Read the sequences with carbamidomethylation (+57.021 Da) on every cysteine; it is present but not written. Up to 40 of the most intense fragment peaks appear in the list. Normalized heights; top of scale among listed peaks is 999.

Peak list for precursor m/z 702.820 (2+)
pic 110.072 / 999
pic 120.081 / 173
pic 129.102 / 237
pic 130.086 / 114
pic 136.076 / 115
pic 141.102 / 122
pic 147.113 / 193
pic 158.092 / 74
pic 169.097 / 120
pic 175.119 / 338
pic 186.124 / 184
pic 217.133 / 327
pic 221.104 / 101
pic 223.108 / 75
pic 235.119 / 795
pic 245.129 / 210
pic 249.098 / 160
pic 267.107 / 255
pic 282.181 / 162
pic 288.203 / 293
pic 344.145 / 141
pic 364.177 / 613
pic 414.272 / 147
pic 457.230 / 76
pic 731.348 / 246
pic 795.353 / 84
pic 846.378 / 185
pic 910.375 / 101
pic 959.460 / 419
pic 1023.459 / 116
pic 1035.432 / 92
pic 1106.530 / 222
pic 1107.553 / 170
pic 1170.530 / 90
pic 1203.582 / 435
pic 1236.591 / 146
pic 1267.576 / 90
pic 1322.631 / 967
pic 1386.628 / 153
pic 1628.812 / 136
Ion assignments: {"y1": 175.119, "y2": 288.203, "y6": 795.353, "y7": 910.375, "y8": 1023.459, "y9": 1170.530, "y10": 1267.576, "b2": 235.119, "y1-NH3": 158.092, "y6-CH4SO": 731.348, "y7-CH4SO": 846.378, "y8-CH4SO": 959.460, "y9-CH4SO": 1106.530, "y10-CH4SO": 1203.582, "b3-H2O": 364.177, "immonium H": 110.072, "immonium F": 120.081}
Top hit: HPFLDCAM(ox)ELR (fairly confident)
Formula: C60H93N17O18S2 | Calculated mass: 1403.6326 Da | Share of listed intensity explained: 54% | Backbone bonds with an ion: 7 of 10 | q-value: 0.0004 | Precursor neutral mass: 1403.625 Da

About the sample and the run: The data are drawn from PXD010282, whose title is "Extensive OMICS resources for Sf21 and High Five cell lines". The study covers Spodoptera frugiperda and Trichoplusia ni. The sample: strain: Sf21; material: cells; extract: tryptic peptides, high pH reversed-phase prefractionated; method: MaxQuant Andromeda peak list, HCD FTMS. The digestion used trypsin. Where isotope peaks gave a fragment's charge, it was converted to its singly charged m/z.